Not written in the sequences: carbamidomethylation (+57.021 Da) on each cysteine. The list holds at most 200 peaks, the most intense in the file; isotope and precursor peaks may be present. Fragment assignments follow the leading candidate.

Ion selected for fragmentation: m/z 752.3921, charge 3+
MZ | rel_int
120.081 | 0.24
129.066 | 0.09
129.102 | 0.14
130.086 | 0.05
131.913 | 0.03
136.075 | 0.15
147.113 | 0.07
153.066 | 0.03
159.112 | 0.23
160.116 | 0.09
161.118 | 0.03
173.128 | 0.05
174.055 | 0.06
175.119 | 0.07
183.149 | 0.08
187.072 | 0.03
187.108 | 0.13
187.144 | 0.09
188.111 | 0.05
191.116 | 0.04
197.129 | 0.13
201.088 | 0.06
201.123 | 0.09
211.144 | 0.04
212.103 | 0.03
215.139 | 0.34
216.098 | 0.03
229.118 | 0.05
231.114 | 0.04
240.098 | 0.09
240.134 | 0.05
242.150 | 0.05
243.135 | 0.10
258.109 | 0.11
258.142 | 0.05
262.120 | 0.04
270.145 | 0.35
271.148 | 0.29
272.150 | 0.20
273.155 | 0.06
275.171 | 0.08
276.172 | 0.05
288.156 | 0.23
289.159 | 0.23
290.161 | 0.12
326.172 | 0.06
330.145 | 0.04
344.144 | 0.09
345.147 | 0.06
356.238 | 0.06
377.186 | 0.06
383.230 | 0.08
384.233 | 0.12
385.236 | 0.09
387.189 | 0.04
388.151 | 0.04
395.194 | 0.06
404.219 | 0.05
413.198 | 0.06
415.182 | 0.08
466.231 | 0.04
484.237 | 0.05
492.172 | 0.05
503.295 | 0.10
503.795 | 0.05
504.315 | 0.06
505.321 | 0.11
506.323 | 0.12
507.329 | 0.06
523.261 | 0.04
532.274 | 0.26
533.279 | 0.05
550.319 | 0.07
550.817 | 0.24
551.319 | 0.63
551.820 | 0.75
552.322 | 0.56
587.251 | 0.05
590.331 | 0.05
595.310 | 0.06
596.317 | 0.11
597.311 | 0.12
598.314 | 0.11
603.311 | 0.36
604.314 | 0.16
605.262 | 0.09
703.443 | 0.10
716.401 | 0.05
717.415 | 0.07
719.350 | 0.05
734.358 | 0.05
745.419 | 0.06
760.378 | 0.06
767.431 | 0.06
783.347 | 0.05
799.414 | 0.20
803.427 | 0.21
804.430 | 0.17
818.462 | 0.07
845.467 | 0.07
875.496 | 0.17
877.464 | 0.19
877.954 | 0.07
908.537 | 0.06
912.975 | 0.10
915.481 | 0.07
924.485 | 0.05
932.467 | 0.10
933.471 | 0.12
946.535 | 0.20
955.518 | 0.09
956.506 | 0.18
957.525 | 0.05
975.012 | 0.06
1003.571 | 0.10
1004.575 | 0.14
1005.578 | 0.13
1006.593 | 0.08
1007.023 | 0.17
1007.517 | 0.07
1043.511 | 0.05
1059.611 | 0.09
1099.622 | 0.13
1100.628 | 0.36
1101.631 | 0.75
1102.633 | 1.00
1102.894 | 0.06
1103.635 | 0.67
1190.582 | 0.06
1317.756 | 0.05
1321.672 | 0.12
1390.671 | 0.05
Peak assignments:
y1	147.113
y6	703.443
y7	818.462
y8	875.496
y9	946.535
y10	1059.611
y12	1321.672
y14^2	799.414
y16^2	877.464
y17^2	912.975
y18^2	956.506
y19^2	1007.023
b2	243.135
y1-H2O	129.102
y1-NH3	130.086
y11-NH3^2	595.310
b3-H2O	326.172
b4-H2O	413.198
b5-H2O	484.237
a2	215.139
imm. Y	136.075
y19^2 13C	1007.517
Interpretation: EITSAGVYLDM(+15.99)LAGDSSILRK
Confidence in the match: 0.99
Elemental formula: C97H163N25O34S
Monoisotopic mass: 2254.1515 Da
Precursor error: +1.3 ppm
Explained intensity: 16%
Bonds covered: 12 of 20
From protein: SLH domain-containing protein (KIW84_022914, A0A9D4YFH8)
Organism: Pisum sativum
Observed mass: 2254.154 Da
Order not shown by the fragments: E1-I2, G6-V7, Y8-L9, D10-M11, S16-R20

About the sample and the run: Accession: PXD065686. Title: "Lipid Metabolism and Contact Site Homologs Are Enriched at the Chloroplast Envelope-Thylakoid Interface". Sample species: Lathyrus oleraceus. The study asks how lipids move from the chloroplast envelope to the thylakoid membrane, testing for direct membrane contacts. Pea chloroplast membranes were split into inner envelope and thylakoid fractions and then separated on continuous sucrose gradients. Serial gradient fractions were profiled by proteomics to find proteins enriched in an intermediate-density membrane population. Pea chloroplasts were lysed, and membranes were separated on discontinuous then continuous sucrose gradients. Fractions were TCA-precipitated, gel-loaded and digested in-gel with trypsin. Peptides were run by nano-LC-MS/MS on a CSH C18 column with an Orbitrap Eclipse and searched with Mascot. Recorded for this sample: material: chloroplast membrane fraction; extract: sucrose gradient membrane fraction, in-gel tryptic digest. The digest was prepared with trypsin. Data acquired on Orbitrap Eclipse.